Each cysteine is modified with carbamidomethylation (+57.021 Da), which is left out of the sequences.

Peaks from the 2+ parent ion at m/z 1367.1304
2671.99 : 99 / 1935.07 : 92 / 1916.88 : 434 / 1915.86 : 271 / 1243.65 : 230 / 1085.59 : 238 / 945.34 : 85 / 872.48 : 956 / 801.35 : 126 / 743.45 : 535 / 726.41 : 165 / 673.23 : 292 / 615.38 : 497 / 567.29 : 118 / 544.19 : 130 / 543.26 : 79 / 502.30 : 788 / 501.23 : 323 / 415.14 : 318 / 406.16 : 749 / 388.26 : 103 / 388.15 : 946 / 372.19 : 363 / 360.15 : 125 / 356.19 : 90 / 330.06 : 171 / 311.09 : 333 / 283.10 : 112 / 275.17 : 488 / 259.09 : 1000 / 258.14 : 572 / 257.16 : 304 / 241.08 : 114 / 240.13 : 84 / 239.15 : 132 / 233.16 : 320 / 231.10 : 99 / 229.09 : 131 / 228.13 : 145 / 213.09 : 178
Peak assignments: 275.17 -> y2 +QK, 388.26 -> y3 +I, 502.30 -> y4 +N, 615.38 -> y5 +L, 743.45 -> y6 +Q, 872.48 -> y7 +E, 1085.59 -> y9 +NV, 1243.65 -> y11 +SA, 259.09 -> b2 +EE, 406.16 -> b3 +F, 257.16 -> y2-18, 258.14 -> y2-17, 726.41 -> y6-17, 241.08 -> b2-18, 388.15 -> b3-18, 501.23 -> b4-18, 801.35 -> b7-17, 231.10 -> a2, 213.09 -> internal-PD, 228.13 -> internal-LN, 229.09 -> internal-NN, 356.19 -> internal-QLN, 372.19 -> internal-SANV, 415.14 -> internal-PDSD, 673.23 -> internal-PDSDEE
Top candidate: EEFLANNPDSDEESANVEQLNIQK (fairly confident)
Modifications: none | Precursor mass error: +1.8 ppm | Share of listed intensity explained: 79% | Cleavages seen: 10 of 23 | Observed mass: 2732.246 Da | Order taken from the database: L4-E13, S14-A15, N16-V17, Q23-K24

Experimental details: Runs appear to be phosphoproteomic analyses (HAMMOC phosphopeptide enrichment) of Klebsiella pneumoniae and a magA-related sample. Phosphopeptide enrichment by HAMMOC; proteomics LC-MS/MS processed with MaxQuant. Proteins were digested with trypsin.